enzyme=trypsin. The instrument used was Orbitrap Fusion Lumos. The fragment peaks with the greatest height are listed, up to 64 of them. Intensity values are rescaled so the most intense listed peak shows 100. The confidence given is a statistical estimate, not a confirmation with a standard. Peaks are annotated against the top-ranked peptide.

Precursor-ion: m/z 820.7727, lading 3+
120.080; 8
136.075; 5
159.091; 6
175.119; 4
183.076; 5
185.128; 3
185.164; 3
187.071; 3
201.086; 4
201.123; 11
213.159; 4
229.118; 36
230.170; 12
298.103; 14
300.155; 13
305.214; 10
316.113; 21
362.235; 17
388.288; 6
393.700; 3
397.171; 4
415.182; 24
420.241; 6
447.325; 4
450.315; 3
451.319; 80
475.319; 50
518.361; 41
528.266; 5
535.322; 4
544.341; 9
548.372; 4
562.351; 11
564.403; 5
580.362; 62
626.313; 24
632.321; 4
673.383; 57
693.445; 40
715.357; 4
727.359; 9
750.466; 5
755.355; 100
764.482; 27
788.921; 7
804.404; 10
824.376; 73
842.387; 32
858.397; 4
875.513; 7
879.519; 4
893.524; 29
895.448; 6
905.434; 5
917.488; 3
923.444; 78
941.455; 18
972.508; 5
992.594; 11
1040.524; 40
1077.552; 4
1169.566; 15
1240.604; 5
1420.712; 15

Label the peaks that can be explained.
451.319  y1+ +K[TMTpro]
580.362  y2+ +E
693.445  y3+ +L
764.482  y4+ +A
893.524  y5+ +E
992.594  y6+ +V
362.235  b1+ +[TMTpro]-G
475.319  b2+ +L
626.313  b3+ +C[Trioxidation]
755.355  b4+ +E
842.387  b5+ +S
941.455  b6+ +V
1040.524  b7+ +V
1169.566  b8+ +E
1240.604  b9+ +A
562.351  y2-H2O+
875.513  y5-H2O+
544.341  y7-H2O++
824.376  b5-H2O+
923.444  b6-H2O+
447.325  a2+
727.359  a4+
183.076  int EA-H2O
185.128  int AL
185.164  int LV-CO
187.071  int AD
201.086  int EA
201.123  int VE-CO
213.159  int LV
229.118  int VE
298.103  int EAD-H2O
300.155  int VEA
316.113  int EAD
415.182  int VEAD
305.214  intact tag

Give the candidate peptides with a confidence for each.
{"[TMTpro]-GLC[Trioxidation]ESVVEADLVEALEK[TMTpro]": "90%"}